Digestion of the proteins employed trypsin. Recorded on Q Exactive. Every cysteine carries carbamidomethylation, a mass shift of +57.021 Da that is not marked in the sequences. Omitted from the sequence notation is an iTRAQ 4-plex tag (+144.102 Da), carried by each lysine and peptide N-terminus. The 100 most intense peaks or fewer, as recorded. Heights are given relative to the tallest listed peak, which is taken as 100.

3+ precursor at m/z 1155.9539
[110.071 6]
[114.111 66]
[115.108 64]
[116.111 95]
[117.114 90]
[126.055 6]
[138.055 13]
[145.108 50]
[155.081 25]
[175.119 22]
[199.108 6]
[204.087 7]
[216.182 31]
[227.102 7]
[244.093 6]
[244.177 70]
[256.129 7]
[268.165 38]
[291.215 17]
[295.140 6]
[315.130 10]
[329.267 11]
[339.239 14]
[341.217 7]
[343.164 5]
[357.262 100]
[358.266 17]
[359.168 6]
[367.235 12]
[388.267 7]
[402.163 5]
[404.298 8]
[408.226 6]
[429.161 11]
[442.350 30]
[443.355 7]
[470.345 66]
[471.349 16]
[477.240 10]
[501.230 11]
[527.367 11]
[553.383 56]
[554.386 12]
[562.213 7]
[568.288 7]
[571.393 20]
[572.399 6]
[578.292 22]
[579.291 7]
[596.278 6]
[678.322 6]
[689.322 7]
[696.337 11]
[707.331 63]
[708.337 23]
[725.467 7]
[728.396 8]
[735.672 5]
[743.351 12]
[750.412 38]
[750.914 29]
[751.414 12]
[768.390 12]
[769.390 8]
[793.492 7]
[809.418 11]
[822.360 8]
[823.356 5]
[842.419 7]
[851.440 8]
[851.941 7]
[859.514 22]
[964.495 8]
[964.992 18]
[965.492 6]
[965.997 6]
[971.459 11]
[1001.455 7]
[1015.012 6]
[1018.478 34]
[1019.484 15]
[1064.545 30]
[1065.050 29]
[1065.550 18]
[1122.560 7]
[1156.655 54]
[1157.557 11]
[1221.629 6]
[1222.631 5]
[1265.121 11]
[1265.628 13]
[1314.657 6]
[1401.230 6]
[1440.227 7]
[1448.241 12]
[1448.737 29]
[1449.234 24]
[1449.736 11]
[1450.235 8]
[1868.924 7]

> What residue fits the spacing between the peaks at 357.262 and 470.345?
The spacing comes out at 113.083. That corresponds to leucine or isoleucine (L/I), residue mass 113.084.

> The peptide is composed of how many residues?
It has 31 residues.

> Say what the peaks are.
y1	175.12
y4	477.24
y5	578.29
y6	707.33
y7	822.36
y9	1018.48
y13(2+)	750.41
y15(2+)	851.44
y17(2+)	964.50
y18(2+)	1015.01
y19(2+)	1064.55
y23(2+)	1265.12
y24(2+)	1314.66
y27(2+)	1448.24
b1	244.18
b2	357.26
b3	470.35
b4	571.39
b6	725.47
y3-NH3	359.17
y6-H2O	689.32
y9-NH3	1001.46
y9-NH3(2+)	501.23
y10-NH3	1157.56
b4-H2O	553.38
a1	216.18
a2	329.27
a3	442.35
internal-PG	155.08
internal-TP	199.11
internal-PE	227.10
internal-QD	244.09
internal-TPG	256.13
internal-PGL	268.17
internal-AQD	315.13
internal-PGLV	367.24
internal-SAQD	402.16
internal-PESD	429.16
cleaved tag	145.11
reporter	114.11
reporter	115.11
reporter	116.11
reporter	117.11
b2 13C	358.27
a3 13C	443.36
b3 13C	471.35
b4-H2O 13C	554.39
b4 13C	572.40
y5 13C	579.29
y6 13C	708.34
y13(2+) 13C	750.91
y13(2+) 13C2	751.41
y7 13C	823.36
y15(2+) 13C	851.94
y17(2+) 13C	964.99
y17(2+) 13C2	965.49
y17(2+) 13C3	966.00
y9 13C	1019.48
y19(2+) 13C	1065.05
y19(2+) 13C2	1065.55
y23(2+) 13C	1265.63
y27(2+) 13C	1448.74
y27(2+) 13C2	1449.23
y27(2+) 13C3	1449.74

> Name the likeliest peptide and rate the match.
  VLLTPGLVSAQDVTPESDVLIRPVDETTNSR (very high, 99%)

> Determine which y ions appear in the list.
y1, y4, y5, y6, y7, y9, y13, y15, y17, y18, y19, y23, y24 and y27.

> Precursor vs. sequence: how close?
The theoretical m/z is 1155.9568, which gives an error of -2.5 ppm.

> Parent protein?
Sperm equatorial segment protein 1 (Spesp1, Q9D5A0), residues 75 to 105.

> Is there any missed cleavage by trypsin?
None were missed.